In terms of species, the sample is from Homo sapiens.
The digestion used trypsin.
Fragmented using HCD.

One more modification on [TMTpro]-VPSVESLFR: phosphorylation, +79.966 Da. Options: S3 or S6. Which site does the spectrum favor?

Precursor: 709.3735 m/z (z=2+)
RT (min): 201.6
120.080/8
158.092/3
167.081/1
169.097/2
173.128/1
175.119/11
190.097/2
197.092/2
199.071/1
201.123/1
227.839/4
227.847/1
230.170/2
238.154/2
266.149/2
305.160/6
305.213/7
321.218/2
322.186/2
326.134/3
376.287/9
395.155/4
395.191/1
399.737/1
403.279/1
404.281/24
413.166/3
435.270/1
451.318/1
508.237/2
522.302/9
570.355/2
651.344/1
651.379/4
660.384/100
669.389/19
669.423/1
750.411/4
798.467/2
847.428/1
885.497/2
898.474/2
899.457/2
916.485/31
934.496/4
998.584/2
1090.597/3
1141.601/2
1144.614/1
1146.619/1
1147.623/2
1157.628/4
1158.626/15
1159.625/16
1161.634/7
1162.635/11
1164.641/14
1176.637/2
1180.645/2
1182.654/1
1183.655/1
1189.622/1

The assignment to S3 agrees with y4+ at 522.302, y5+ at 651.344 and y6+ at 750.411, while the assignment to S6 does not. The modification is located at S3, i.e. [TMTpro]-VPS[Phospho]VESLFR.

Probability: 99%
Fragment ions: 660.384 = prec-H3PO4++, 916.485 = y8-H3PO4+, 404.281 = b1+, 175.119 = y1+, 522.302 = y4+, 376.287 = a1+, 120.080 = Imm-F, 305.213 = whole tag, 305.160 = y2-NH3+, 750.411 = y6+, 158.092 = y1-NH3+, 885.497 = b6-H3PO4+, 570.355 = b3-H3PO4+, 798.467 = b5-H3PO4+, 322.186 = y2+, 998.584 = b7-H3PO4+, 669.423 = b4-H3PO4+, 651.344 = y5+, 435.270 = y3+, 201.123 = internal SL, 173.128 = internal SL-CO